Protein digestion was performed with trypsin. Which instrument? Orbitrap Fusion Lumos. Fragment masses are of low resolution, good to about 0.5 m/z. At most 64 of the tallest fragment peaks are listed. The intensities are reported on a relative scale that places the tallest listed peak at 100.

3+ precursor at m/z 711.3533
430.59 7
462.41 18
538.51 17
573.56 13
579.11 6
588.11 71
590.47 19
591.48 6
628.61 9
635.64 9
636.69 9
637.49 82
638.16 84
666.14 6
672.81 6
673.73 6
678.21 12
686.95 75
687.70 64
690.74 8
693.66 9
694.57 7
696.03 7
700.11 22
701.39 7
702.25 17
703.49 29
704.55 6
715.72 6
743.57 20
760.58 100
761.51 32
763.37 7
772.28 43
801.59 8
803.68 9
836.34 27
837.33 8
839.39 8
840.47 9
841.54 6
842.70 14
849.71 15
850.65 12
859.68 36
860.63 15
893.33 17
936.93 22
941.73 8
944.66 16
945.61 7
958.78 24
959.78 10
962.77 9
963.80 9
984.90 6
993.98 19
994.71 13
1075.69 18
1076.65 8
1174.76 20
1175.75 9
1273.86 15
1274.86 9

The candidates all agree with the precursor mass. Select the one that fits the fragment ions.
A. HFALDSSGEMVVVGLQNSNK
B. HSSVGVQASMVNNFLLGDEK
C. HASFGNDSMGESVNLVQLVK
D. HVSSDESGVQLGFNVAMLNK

Option A, HFALDSSGEMVVVGLQNSNK. Matched b and y ions per candidate: 21 for A, 2 for B, 2 for C and 5 for D.

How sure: secure
Peak labels:
430.59 y8^2
462.41 y4
538.51 b10^2
579.11 b11-18^2
588.11 b11^2
590.47 y5
591.48 y5 M+1
628.61 b12-18^2
637.49 b12^2
678.21 b13-18^2
686.95 b13^2
703.49 y6
704.55 y6 M+1
715.72 b14^2
743.57 y7-17
760.58 y7
761.51 y7 M+1
772.28 b15^2
836.34 b16^2
859.68 y8
860.63 y8 M+1
893.33 b17^2
936.93 b18^2
941.73 y9-17
944.66 b9
945.61 b9 M+1
958.78 y9
959.78 y9 M+1
984.90 b19-18^2
1075.69 b10
1076.65 b10 M+1
1174.76 b11
1175.75 b11 M+1
1273.86 b12
1274.86 b12 M+1